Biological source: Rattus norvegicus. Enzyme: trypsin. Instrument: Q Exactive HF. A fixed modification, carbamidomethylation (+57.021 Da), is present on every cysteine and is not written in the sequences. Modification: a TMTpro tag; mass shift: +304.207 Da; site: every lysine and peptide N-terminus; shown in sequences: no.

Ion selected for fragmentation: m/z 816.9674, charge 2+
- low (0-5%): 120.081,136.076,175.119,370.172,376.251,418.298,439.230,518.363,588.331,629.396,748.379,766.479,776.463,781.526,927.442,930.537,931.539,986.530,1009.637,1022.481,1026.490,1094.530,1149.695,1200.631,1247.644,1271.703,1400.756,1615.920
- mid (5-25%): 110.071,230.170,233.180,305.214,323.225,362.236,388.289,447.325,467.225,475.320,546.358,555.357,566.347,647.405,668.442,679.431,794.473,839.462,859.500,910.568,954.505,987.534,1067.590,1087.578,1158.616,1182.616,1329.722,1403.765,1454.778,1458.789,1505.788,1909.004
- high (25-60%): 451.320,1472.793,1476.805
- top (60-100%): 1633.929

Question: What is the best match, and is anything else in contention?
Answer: GLATFCLDK
Certainty: almost certain, 99%

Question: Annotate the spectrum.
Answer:
- 451.32: y1 +K
- 566.35: y2 +D
- 679.43: y3 +L
- 839.46: y4 +C
- 986.53: y5 +F
- 1087.58: y6 +T
- 1158.62: y7 +A
- 1271.70: y8 +L
- 362.24: b1 +G
- 475.32: b2 +L
- 546.36: b3 +A
- 647.41: b4 +T
- 794.47: b5 +F
- 954.51: b6 +C
- 1067.59: b7 +L
- 1182.62: b8 +D
- 629.40: b4-H2O
- 776.46: b5-H2O
- 447.33: a2
- 518.36: a3
- 766.48: a5
- 120.08: imm(F)
- 305.21: cleaved tag

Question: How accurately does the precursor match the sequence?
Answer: The calculated m/z is 816.9674, so the error is 0.0 ppm.

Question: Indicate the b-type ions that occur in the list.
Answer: b1, b2, b3, b4, b5, b6, b7 and b8.